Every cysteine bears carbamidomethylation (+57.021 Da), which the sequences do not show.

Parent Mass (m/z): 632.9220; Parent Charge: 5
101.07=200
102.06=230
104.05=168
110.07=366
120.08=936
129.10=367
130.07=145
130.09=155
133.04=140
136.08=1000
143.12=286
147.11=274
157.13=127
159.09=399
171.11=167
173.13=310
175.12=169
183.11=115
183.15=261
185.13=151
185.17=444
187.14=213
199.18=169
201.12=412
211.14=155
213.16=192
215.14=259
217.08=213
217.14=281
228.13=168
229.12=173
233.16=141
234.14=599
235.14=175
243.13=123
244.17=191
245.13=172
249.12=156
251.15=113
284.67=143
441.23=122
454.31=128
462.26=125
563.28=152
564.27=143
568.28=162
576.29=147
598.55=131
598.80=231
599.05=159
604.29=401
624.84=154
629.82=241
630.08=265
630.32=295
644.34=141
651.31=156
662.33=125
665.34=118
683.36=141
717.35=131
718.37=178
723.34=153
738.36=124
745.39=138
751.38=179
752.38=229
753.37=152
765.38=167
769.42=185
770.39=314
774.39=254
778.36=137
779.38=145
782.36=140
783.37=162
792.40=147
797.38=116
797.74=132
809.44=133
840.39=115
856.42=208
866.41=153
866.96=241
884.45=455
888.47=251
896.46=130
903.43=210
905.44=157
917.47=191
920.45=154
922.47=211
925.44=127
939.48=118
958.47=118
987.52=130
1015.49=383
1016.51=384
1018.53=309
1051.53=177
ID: CKPPLSSPILELHSEDTLQMDGHILDSK
Assignment confidence: 0.90
Close rivals: n/a
Mods: only the fixed ones; Calculated monoisotopic mass: 3159.5580 Da; Precursor error: +4.9 ppm; Explained intensity: 23%; Cleavages seen: 9 of 27; Organism: Homo sapiens; Measured neutral mass: 3159.574 Da; Order not fixed by the main ion series: C1-S6, I9-Q19, G22-I24, L25-D26
Matched peaks:
m/z 234.14: y_2
m/z 884.45: y_8
m/z 1015.49: y_9
m/z 129.10: y_1-H2O
m/z 110.07: immonium H
m/z 770.39: b_7
m/z 147.11: y_1
m/z 102.06: immonium E
m/z 752.38: b_7-H2O
m/z 101.07: immonium Q
m/z 769.42: y_7
m/z 104.05: immonium M
m/z 765.38: y_20³⁺
m/z 130.09: y_1-NH3
m/z 563.28: y_10-H2O²⁺
m/z 683.36: b_6
m/z 133.04: a_1
m/z 797.74: y_21³⁺
m/z 462.26: y_4
m/z 665.34: b_6-H2O

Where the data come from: In terms of species, the sample is from Homo sapiens. Experimental condition: material: prostate tissue, FFPE radical prostatectomy; extract: whole cell protein extract, FASP digest; method: super-SILAC spike-in, SAX fractionation, Q Exactive. Protein digestion was performed with trypsin. Spectra were acquired by HCD fragmentation.